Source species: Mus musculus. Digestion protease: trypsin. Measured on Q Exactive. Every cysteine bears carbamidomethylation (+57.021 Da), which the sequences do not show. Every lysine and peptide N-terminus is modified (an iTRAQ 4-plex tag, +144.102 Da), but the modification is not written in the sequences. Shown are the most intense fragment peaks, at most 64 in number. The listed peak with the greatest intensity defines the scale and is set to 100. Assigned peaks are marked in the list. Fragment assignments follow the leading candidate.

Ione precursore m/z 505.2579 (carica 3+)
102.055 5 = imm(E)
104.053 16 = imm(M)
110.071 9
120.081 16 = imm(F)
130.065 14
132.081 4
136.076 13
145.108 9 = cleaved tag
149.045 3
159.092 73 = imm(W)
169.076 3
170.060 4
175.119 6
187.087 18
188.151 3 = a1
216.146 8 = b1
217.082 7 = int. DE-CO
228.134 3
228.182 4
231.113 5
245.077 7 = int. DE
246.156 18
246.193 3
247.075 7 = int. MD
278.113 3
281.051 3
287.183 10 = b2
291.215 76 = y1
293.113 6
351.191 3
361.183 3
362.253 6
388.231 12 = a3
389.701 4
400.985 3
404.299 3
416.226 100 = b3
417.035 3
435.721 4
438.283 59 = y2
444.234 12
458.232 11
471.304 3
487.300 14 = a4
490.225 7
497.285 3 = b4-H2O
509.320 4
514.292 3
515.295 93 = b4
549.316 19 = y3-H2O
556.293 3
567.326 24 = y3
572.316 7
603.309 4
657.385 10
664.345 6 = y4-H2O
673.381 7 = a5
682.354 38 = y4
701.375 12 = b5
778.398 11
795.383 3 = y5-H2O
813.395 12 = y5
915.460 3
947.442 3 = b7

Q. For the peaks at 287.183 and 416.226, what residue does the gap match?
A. The interval measures 129.043 and matches glutamate (E), residue mass 129.043.

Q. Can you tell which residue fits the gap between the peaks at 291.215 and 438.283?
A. A residue mass of 147.068, that of phenylalanine (F), matches the observed gap of 147.068.

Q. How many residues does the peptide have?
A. Residue count: 10.

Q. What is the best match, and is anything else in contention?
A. AAEVWMDEFK [secure, 99%]

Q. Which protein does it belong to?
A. Polypeptide N-acetylgalactosaminyltransferase 12 (Galnt12, Q8BGT9), residues 378 to 387.

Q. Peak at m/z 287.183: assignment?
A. The signal at m/z 287.183 corresponds to b2, namely the first 2 residues (AA), charge 1+.